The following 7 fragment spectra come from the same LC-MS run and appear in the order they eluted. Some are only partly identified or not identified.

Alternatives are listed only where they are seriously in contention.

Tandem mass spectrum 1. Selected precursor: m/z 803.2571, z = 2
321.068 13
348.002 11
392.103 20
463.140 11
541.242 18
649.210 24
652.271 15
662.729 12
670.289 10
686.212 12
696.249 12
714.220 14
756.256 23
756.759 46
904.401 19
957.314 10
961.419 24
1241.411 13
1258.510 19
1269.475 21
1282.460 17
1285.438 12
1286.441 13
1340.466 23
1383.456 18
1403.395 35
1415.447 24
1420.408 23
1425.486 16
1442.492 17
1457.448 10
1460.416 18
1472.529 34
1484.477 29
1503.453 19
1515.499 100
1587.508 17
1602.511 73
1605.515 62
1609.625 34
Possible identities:
1. C(cam)C(cam)AAADPHEC(cam)YAK and an iron(III) ion in place of three protons (+52.911 Da), position not fixed by the fragments, 40%
Measured neutral mass: 1604.500 Da
Fragment ions:
321.068 13 b2
348.002 11 ?
392.103 20 b3
463.140 11 b4
541.242 18 y4
649.210 24 b6
652.271 15 ?
662.729 12 ?
670.289 10 ?
686.212 12 ?
696.249 12 ?
714.220 14 ?
756.256 23 ?
756.759 46 ?
904.401 19 ?
957.314 10 y7
961.419 24 ?
1241.411 13 ?
1258.510 19 ?
1269.475 21 ?
1282.460 17 ?
1285.438 12 y11
1286.441 13 y11 iso1
1340.466 23 ?
1383.456 18 ?
1403.395 35 ?
1415.447 24 ?
1420.408 23 ?
1425.486 16 ?
1442.492 17 ?
1457.448 10 ?
1460.416 18 ?
1472.529 34 ?
1484.477 29 ?
1503.453 19 ?
1515.499 100 ?
1587.508 17 ?
1602.511 73 ?
1605.515 62 ?
1609.625 34 ?

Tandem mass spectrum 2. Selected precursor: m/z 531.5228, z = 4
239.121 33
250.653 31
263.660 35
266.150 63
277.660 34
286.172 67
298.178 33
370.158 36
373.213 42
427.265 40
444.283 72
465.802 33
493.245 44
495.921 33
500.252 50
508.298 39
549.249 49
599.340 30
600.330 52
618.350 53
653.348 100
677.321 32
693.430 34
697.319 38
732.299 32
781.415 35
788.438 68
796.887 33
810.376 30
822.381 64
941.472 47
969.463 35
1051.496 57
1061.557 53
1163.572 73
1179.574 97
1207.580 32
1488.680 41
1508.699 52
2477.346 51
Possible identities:
1. HKVYAC(cam)EVTHQGLS(-h2o)SPVTK, 20%
2. HKVYAC(cam)E(-h2o)VTHQGLSSPVTK, 5%
3. HKVYAC(cam)EVT(-h2o)HQGLSSPVTK, 5%
Localization is not certain.
Measured neutral mass: 2122.062 Da
Fragment ions (best match):
239.121 33 ?
250.653 31 ?
263.660 35 ?
266.150 63 ?
277.660 34 ?
286.172 67 ?
298.178 33 int. PVT
370.158 36 ?
373.213 42 ?
427.265 40 ?
444.283 72 y4
465.802 33 ?
493.245 44 ?
495.921 33 ?
500.252 50 ?
508.298 39 ?
549.249 49 ?
599.340 30 b5
600.330 52 y6
618.350 53 y12 2+
653.348 100 ?
677.321 32 b11 2+
693.430 34 ?
697.319 38 b12-NH3 2+
732.299 32 ?
781.415 35 ?
788.438 68 ?
796.887 33 b14 2+
810.376 30 ?
822.381 64 ?
941.472 47 ?
969.463 35 b8-H2O
1051.496 57 ?
1061.557 53 ?
1163.572 73 ?
1179.574 97 ?
1207.580 32 b10-H2O
1488.680 41 ?
1508.699 52 ?
2477.346 51 ?

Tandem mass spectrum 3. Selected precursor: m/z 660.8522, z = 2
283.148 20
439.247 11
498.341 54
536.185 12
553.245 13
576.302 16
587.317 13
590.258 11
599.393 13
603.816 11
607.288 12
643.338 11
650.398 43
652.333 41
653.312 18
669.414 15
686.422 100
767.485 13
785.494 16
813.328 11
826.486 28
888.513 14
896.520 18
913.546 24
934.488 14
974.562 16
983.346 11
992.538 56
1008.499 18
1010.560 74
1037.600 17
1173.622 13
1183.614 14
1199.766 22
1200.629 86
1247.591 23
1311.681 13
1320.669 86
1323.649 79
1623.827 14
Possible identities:
1. FYN(-nh3)QVSTPLLR, 70%
Measured neutral mass: 1319.690 Da
Fragment ions:
283.148 20 a2
439.247 11 ?
498.341 54 y4
536.185 12 ?
553.245 13 ?
576.302 16 ?
587.317 13 y10 2+
590.258 11 ?
599.393 13 y5
603.816 11 ?
607.288 12 ?
643.338 11 ?
650.398 43 ?
652.333 41 precursor-NH3 2+
653.312 18 ?
669.414 15 ?
686.422 100 y6
767.485 13 y7-H2O
785.494 16 y7
813.328 11 ?
826.486 28 ?
888.513 14 ?
896.520 18 y8-NH3
913.546 24 y8
934.488 14 ?
974.562 16 ?
983.346 11 ?
992.538 56 y9-H2O
1008.499 18 ?
1010.560 74 y9
1037.600 17 ?
1173.622 13 y10
1183.614 14 ?
1199.766 22 ?
1200.629 86 ?
1247.591 23 ?
1311.681 13 ?
1320.669 86 ?
1323.649 79 ?
1623.827 14 ?

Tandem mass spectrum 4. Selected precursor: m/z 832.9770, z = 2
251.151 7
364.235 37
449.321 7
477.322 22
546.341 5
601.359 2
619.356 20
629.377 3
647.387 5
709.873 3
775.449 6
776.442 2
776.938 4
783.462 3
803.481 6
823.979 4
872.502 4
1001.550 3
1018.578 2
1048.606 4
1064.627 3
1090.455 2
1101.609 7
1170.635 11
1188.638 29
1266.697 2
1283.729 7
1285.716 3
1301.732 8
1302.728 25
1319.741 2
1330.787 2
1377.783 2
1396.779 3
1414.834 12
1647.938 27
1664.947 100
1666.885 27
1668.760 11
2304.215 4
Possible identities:
1. IHLIST(-h2o)QSAIPYALR, 85%
2. IHLIS(-h2o)TQSAIPYALR, 5%
Localization is not certain.
Elemental formula: C77H125N21O20
Matched intensity: 67%
Protein's organism: Homo sapiens
Measured neutral mass: 1663.939 Da
Order not fixed by the main ion series: A9-I10, P11-R15
Fragment ions (best match):
251.151 7 b2
364.235 37 b3
449.321 7 ?
477.322 22 b4
546.341 5 b5-H2O
601.359 2 ?
619.356 20 y5
629.377 3 b6-H2O
647.387 5 b6
709.873 3 ?
775.449 6 b7
776.442 2 y14 2+
776.938 4 y14 2+ iso1
783.462 3 ?
803.481 6 y7
823.979 4 precursor-H2O 2+
872.502 4 y8-H2O
1001.550 3 y9-NH3
1018.578 2 y9
1048.606 4 ?
1064.627 3 ?
1090.455 2 ?
1101.609 7 y10
1170.635 11 y11-H2O
1188.638 29 y11
1266.697 2 ?
1283.729 7 y12-H2O
1285.716 3 ?
1301.732 8 y12
1302.728 25 ?
1319.741 2 ?
1330.787 2 ?
1377.783 2 ?
1396.779 3 y13-H2O
1414.834 12 ?
1647.938 27 ?
1664.947 100 precursor
1666.885 27 ?
1668.760 11 ?
2304.215 4 ?

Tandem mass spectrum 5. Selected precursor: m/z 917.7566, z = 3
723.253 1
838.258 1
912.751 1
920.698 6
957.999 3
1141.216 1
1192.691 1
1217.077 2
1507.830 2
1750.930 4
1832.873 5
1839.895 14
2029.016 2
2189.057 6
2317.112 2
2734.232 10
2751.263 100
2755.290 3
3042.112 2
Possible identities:
1. N(deam)GFDQC(cam)DYGWLSDASVRHPVTVAR, 80%
2. NGFDQ(deam)C(cam)DYGWLSDASVRHPVTVAR, 10%
Localization is not certain.
Protein's organism: Homo sapiens
Measured neutral mass: 2750.248 Da
Fragment ions (best match):
723.253 1 ?
838.258 1 b7
912.751 1 ?
920.698 6 ?
957.999 3 ?
1141.216 1 ?
1192.691 1 y11
1217.077 2 ?
1507.830 2 y14
1750.930 4 y16
1832.873 5 ?
1839.895 14 ?
2029.016 2 y18
2189.057 6 y19
2317.112 2 y20
2734.232 10 ?
2751.263 100 precursor
2755.290 3 ?
3042.112 2 ?

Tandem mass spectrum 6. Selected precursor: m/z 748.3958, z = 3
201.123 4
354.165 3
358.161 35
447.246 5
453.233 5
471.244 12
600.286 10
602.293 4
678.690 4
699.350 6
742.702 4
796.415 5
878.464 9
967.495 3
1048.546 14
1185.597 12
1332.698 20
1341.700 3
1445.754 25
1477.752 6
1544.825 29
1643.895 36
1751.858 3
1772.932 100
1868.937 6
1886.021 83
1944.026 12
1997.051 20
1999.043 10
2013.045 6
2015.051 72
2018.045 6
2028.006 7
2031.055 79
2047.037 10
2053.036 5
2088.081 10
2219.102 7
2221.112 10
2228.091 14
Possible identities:
1. DLEIEVVLFHPNYNIN(deam)GKK, 60%
2. DLEIEVVLFHPN(deam)YNINGKK, 15%
3. DLEIEVVLFHPNYN(deam)INGKK, 15%
Localization is not certain.
Protein's organism: Homo sapiens
Measured neutral mass: 2242.166 Da
Fragment ions (best match):
201.123 4 a2
354.165 3 ?
358.161 35 b3
447.246 5 ?
453.233 5 b4-H2O
471.244 12 b4
600.286 10 b5
602.293 4 int. PNYNI
678.690 4 ?
699.350 6 b6
742.702 4 ?
796.415 5 ?
878.464 9 y15-NH3 2+
967.495 3 ?
1048.546 14 y9
1185.597 12 y10
1332.698 20 ?
1341.700 3 ?
1445.754 25 y12
1477.752 6 ?
1544.825 29 y13
1643.895 36 y14
1751.858 3 ?
1772.932 100 y15
1868.937 6 ?
1886.021 83 y16
1944.026 12 ?
1997.051 20 y17-H2O
1999.043 10 ?
2013.045 6 ?
2015.051 72 y17
2018.045 6 ?
2028.006 7 ?
2031.055 79 ?
2047.037 10 ?
2053.036 5 ?
2088.081 10 ?
2219.102 7 ?
2221.112 10 ?
2228.091 14 ?

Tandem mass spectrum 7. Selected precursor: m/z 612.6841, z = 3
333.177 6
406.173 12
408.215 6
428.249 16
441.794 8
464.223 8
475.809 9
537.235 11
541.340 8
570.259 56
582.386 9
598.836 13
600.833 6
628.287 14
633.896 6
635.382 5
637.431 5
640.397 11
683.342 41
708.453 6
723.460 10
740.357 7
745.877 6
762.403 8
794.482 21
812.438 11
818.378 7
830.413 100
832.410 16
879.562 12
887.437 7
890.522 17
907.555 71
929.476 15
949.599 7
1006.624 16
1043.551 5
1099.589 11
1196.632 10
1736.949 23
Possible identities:
1. VLEK(cam)LPGLVFLYMEK, 45%
2. VLE(cam)KLPGLVFLYMEK, 25%
Localization is not certain.
Measured neutral mass: 1835.030 Da
Fragment ions (best match):
333.177 6 ?
406.173 12 ?
408.215 6 ?
428.249 16 int. LEK(cam)
441.794 8 ?
464.223 8 ?
475.809 9 ?
537.235 11 int. LYME
541.340 8 ?
570.259 56 y4
582.386 9 ?
598.836 13 ?
600.833 6 ?
628.287 14 ?
633.896 6 b11 2+
635.382 5 ?
637.431 5 ?
640.397 11 b5
683.342 41 y5
708.453 6 ?
723.460 10 ?
740.357 7 ?
745.877 6 ?
762.403 8 ?
794.482 21 b7
812.438 11 y13 2+
818.378 7 ?
830.413 100 y6
832.410 16 ?
879.562 12 a8
887.437 7 ?
890.522 17 b8-NH3
907.555 71 b8
929.476 15 y7
949.599 7 ?
1006.624 16 b9
1043.551 5 ?
1099.589 11 y9
1196.632 10 y10
1736.949 23 y14

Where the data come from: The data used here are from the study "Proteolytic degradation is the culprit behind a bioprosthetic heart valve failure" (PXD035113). Sample: Homo sapiens. Proteolysis: trypsin. Acquisition was done on maXis.